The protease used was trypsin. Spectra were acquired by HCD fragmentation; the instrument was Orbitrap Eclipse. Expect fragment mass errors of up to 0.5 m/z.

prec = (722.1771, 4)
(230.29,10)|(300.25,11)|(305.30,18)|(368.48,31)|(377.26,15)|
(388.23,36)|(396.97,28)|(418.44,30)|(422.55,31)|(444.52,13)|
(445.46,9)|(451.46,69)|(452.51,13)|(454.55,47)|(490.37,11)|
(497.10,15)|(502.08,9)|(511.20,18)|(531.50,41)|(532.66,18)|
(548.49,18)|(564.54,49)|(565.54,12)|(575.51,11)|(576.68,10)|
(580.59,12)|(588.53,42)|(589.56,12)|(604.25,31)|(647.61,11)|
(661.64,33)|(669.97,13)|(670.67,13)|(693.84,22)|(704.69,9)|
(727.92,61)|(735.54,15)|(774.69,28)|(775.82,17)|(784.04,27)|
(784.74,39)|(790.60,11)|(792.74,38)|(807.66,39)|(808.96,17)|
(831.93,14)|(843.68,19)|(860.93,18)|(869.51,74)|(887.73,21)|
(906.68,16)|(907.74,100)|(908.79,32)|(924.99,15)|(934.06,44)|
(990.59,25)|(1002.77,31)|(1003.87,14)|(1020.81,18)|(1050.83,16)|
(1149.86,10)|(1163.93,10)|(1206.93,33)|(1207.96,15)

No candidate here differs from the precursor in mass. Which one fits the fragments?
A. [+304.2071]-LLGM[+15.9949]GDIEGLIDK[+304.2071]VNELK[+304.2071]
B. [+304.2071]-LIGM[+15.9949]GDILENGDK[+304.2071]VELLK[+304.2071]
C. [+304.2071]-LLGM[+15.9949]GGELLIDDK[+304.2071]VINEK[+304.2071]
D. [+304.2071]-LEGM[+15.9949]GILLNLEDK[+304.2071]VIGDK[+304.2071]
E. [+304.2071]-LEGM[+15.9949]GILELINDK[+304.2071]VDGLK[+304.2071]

A, namely [+304.2071]-LLGM[+15.9949]GDIEGLIDK[+304.2071]VNELK[+304.2071].

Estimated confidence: 0.99
Peaks accounted for: 418.44 is b1, 451.46 is y1, 452.51 is y1 isotope, 531.50 is b2, 532.66 is b2 isotope, 564.54 is y2, 565.54 is y2 isotope, 588.53 is b3, 589.56 is b3 isotope, 604.25 is b9²⁺, 735.54 is b4, 774.69 is b12²⁺, 790.60 is y4-NH3, 807.66 is y4, 869.51 is y10²⁺, 906.68 is y5, 907.74 is b6, 908.79 is b6 isotope, 934.06 is y11²⁺, 990.59 is b13²⁺ or y12²⁺, 1020.81 is b7, 1149.86 is y15²⁺ or b8